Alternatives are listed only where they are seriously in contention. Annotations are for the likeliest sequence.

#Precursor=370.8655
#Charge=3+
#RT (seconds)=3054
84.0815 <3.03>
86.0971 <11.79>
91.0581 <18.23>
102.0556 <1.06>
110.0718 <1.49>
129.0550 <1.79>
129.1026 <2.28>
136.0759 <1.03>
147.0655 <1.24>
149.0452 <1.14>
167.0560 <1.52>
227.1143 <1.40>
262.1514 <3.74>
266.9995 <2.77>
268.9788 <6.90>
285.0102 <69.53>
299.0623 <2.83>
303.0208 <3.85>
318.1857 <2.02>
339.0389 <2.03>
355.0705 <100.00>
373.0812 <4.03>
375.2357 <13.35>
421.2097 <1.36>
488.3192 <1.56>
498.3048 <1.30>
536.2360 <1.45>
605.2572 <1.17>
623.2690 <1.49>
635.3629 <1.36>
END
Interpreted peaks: 375.2357 is y3, 86.0971 is immonium L/I, 84.0815 is immonium K-NH3, 488.3192 is y4, 623.2690 is b5, 536.2360 is b4, 421.2097 is b3, 605.2572 is b5-H2O, 102.0556 is immonium E, 136.0759 is immonium Y
Sequence: KEYDSISRL
Confidence: fairly high
PTMs: none
Formula: C48H79N13O17
Theoretical neutral mass: 1109.5717 Da
Backbone bonds with an ion: 4 of 8
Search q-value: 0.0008
Species: Homo sapiens
Measured neutral mass: 1109.575 Da

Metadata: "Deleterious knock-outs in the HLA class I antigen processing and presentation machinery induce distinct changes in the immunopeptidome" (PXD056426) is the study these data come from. Source species: Homo sapiens. Experimental condition: strain: HAP1; material: cultured cells; extract: HLA class I immunopeptides (W6/32 immunoprecipitation). Enzyme: none (no digestion step). Acquisition: HCD on Q Exactive HF.